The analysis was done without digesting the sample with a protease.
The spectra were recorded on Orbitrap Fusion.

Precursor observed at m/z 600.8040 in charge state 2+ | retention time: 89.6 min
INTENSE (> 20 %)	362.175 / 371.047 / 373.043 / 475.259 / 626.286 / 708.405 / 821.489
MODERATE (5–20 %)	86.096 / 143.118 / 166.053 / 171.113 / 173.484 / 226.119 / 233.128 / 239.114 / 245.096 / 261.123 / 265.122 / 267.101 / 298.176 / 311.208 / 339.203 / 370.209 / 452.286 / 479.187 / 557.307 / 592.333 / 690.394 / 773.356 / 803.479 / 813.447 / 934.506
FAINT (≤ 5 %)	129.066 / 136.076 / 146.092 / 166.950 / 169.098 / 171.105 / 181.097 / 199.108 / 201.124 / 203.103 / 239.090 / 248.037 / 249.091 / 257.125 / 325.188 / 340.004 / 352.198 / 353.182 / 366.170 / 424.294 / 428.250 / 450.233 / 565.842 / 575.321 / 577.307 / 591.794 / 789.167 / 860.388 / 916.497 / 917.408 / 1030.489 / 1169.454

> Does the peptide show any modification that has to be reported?
Reportable modification: yes; oxidation on M11.

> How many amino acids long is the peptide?
A total of 11 residues.

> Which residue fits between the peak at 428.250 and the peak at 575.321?
Here the gap is 147.071, a match for phenylalanine (F) with its residue mass of 147.068.

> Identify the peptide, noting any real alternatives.
AVLGSFPYVTM(+15.99)
ID confidence: 99%

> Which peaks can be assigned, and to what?
y1 166.053, y2 267.101, y3 366.170, y5 626.286, y6 773.356, y7 860.388, y8 917.408, y9 1030.489, b2 171.113, b5 428.250, b6 575.321, b9 934.506, y2-CH4SO 203.103, y2-H2O 249.091, b6-H2O 557.307, b9-H2O 916.497, a2 143.118, precursor-H2O^2 591.794, imm. L/I 86.096, imm. Y 136.076

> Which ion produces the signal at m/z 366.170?
What appears at m/z 366.170 is y3, namely the last 3 residues (VTM), charge 1+.